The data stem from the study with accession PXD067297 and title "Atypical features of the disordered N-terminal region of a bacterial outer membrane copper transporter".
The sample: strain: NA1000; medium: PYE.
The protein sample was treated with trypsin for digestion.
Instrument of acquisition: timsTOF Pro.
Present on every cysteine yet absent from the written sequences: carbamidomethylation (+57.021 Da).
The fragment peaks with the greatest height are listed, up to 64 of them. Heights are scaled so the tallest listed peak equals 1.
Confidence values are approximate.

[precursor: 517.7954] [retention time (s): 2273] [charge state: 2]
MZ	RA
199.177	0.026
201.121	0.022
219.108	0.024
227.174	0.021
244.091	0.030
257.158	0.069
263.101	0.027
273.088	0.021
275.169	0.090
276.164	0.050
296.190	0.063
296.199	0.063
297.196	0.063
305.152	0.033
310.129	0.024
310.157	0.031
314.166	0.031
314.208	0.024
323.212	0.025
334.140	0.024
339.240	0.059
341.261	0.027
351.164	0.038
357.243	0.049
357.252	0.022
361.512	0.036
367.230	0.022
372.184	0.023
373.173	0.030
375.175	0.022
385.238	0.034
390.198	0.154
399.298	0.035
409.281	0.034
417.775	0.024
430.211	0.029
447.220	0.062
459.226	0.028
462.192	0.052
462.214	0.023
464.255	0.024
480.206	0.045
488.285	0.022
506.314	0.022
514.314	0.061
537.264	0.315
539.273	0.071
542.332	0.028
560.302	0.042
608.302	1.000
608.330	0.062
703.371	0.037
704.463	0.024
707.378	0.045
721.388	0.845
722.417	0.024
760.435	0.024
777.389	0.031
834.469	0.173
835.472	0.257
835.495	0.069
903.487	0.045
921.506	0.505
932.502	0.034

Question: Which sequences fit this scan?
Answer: ISIIAFDQK (high, 99%)

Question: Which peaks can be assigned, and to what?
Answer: 275.169 (y2+ +QK); 390.198 (y3+ +D); 537.264 (y4+ +F); 608.302 (y5+ +A); 721.388 (y6+ +I); 834.469 (y7+ +I); 921.506 (y8+ +S); 201.121 (b2+ +IS); 314.208 (b3+ +I); 760.435 (b7+); 257.158 (y2-H2O+); 372.184 (y3-H2O+); 373.173 (y3-NH3+); 703.371 (y6-H2O+); 903.487 (y8-H2O+); 296.199 (b3-H2O+); 409.281 (b4-H2O+); 227.174 (int. II); 244.091 (int. DQ); 263.101 (int. FD); 334.140 (int. AFD); 447.220 (int. IAFD)

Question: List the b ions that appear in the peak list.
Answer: b2, b3 and b7.

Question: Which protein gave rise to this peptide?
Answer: Beta-barrel assembly machine (BAM) protein BamB (bamB, A0A0H3C8T6), residues 51 to 59.